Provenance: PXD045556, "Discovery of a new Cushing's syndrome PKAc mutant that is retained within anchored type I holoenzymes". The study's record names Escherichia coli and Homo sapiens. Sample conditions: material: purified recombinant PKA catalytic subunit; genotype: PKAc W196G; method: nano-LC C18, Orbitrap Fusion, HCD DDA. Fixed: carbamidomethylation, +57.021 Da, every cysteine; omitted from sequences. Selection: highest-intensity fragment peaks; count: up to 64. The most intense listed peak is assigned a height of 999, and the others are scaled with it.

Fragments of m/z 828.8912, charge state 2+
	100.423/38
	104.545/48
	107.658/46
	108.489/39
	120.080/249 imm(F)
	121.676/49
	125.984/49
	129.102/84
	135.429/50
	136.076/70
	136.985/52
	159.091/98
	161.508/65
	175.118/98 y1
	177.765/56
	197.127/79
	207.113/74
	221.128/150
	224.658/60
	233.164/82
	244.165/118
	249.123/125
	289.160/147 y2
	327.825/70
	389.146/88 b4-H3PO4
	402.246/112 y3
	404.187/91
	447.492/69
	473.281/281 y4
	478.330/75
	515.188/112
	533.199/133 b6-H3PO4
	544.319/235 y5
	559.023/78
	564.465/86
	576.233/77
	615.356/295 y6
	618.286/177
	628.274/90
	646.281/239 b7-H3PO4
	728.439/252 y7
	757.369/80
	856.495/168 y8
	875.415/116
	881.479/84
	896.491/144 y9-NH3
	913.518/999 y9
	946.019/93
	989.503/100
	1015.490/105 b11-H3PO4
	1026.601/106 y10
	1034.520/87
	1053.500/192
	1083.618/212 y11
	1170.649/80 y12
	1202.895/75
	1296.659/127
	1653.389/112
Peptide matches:
  FGS[Phospho]DSGIGQLAAAINR (fairly high)
  FGSDS[Phospho]GIGQLAAAINR (very low)
The site of the modification is ambiguous.
Mods: phosphorylation on S3; Elemental formula: C67H110N21O26P; Calculated monoisotopic mass: 1655.7668 Da; Bond coverage: 12 of 15; Precursor neutral mass: 1655.768 Da